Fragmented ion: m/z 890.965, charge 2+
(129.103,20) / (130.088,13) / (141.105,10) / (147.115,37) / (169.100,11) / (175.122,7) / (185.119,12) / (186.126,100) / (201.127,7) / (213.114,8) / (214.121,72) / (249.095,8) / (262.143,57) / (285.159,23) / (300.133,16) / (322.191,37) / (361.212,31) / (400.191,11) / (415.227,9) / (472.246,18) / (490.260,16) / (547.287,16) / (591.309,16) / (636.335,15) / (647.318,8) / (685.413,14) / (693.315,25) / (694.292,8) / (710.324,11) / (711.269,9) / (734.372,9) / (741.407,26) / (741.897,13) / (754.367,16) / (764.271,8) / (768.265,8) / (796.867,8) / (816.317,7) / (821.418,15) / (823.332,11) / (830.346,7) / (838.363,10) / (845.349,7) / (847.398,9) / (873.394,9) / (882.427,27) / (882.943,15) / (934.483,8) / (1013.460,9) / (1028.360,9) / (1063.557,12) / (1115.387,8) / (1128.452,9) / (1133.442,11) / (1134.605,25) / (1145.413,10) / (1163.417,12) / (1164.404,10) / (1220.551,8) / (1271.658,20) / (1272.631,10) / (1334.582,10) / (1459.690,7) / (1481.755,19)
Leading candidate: NGQPIHAELSPVTDFR (0.99)
Modified residues: none
Monoisotopic mass: 1779.8904 Da
Matched intensity: 20%
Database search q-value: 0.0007
Protein: Splicing factor U2AF 35 kDa subunit (U2AF1, Q01081)
Residues: 136-151
Organism: Homo sapiens
Measured neutral mass: 1779.915 Da
Cleavage: one end was not made by the enzyme
Order not fixed by the main ion series: N1-Q3, P4-I5, P11-D14
Ions assigned:
m/z 175.12: y_1+
m/z 300.13: b_3+
m/z 322.19: y_2+
m/z 636.34: y_11++
m/z 647.32: b_6+
m/z 734.37: y_6+
m/z 821.42: y_7+
m/z 847.40: b_8+
m/z 882.43: p-NH3++
m/z 934.48: y_8+
m/z 1063.56: y_9+
m/z 1271.66: y_11+
m/z 1459.69: b_14+
m/z 1481.76: y_13+

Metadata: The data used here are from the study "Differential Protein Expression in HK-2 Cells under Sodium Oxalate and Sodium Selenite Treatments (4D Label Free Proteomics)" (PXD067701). The sample under study is from Homo sapiens. Experimental condition: strain: HK-2; material: cells. Digestion: trypsin. Fragmentation: HCD; instrument: Q Exactive.